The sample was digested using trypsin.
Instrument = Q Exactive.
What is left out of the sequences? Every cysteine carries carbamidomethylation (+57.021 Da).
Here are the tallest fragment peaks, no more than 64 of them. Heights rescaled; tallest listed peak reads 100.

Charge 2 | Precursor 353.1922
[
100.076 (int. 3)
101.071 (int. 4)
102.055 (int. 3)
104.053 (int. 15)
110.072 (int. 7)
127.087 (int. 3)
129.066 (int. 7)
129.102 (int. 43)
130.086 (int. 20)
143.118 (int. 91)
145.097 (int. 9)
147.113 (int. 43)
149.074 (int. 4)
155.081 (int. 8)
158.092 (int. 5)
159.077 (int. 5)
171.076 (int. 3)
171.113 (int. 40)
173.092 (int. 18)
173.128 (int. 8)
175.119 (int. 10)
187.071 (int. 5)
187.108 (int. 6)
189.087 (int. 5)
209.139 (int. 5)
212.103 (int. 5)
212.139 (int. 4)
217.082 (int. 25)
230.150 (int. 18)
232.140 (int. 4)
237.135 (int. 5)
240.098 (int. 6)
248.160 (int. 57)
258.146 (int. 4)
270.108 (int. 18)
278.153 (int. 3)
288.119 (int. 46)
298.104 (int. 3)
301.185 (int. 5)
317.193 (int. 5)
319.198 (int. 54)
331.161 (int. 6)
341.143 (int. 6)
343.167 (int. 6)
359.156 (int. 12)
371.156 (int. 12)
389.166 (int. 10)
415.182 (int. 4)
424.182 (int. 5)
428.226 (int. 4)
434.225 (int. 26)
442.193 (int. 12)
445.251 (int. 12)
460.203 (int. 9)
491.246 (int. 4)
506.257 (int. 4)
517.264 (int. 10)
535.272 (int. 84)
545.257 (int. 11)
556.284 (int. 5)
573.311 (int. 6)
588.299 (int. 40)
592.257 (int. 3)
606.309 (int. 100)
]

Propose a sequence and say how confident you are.
  VATDATK, probability 0.99

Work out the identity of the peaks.
606.309 y6, 143.118 a2, 535.272 y5, 248.160 y2, 319.198 y3, 288.119 internal ATD, 147.113 y1, 129.102 y1-H2O, 171.113 b2, 588.299 y6-H2O, 434.225 y4, 217.082 internal TD, 130.086 y1-NH3, 173.092 internal AT, 270.108 internal ATD-H2O, 230.150 y2-H2O, 359.156 internal ATDA, 389.166 internal TDAT, 517.264 y5-H2O, 145.097 internal AT-CO, 155.081 internal AT-H2O, 159.077 internal DA-CO, 301.185 y3-H2O, 187.071 internal DA, 189.087 internal TD-CO

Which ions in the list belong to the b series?
b2.

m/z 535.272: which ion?
mz=535.272; ion=y5; description=the last 5 residues (TDATK), charge 1+

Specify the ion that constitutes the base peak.
That's y6 at m/z 606.309, in other words the last 6 residues (ATDATK), charge 1+.

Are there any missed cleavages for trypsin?
The peptide contains none.